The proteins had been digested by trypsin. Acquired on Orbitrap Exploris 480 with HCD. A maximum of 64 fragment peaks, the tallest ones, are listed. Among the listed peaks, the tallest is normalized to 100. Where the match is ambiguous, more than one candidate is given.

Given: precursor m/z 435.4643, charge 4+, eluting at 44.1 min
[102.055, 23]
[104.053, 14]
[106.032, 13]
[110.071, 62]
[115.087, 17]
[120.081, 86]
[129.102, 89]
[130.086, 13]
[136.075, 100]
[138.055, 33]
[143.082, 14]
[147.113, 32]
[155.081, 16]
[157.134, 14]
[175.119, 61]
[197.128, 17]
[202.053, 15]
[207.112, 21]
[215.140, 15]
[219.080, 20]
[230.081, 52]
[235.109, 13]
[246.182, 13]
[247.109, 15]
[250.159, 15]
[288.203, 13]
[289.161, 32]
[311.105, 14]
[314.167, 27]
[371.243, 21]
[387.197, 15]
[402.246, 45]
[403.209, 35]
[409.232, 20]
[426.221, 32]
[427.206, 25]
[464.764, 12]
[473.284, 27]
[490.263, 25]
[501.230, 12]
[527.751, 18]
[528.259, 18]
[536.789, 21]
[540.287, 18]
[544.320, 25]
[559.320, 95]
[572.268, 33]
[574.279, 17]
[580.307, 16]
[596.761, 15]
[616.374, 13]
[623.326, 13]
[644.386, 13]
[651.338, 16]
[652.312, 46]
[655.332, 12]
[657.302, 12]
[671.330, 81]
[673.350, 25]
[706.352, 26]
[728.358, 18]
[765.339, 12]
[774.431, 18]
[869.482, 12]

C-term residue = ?
R (arginine).

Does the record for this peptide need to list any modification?
Yes. Mods: oxidation on M9.

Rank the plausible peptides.
AAKDDALVM[Oxidation]HPGPMNR
Probability: 0.99

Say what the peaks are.
671.330,y6
110.071,imm H
175.119,y1
572.268,b6
289.161,y2
527.751,y9^2
115.087,a2
574.279,y5
104.053,imm M
143.082,b2
501.230,b5

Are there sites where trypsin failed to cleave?
Missed after K3; count 1.

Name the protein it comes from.
Aspartate carbamoyltransferase catalytic subunit (pyrB, Q1MIH6, Rhizobium johnstonii), residues 254 to 269 (shared; other genes: 1).

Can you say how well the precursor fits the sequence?
The theoretical m/z is 435.4645, which gives an error of -0.6 ppm.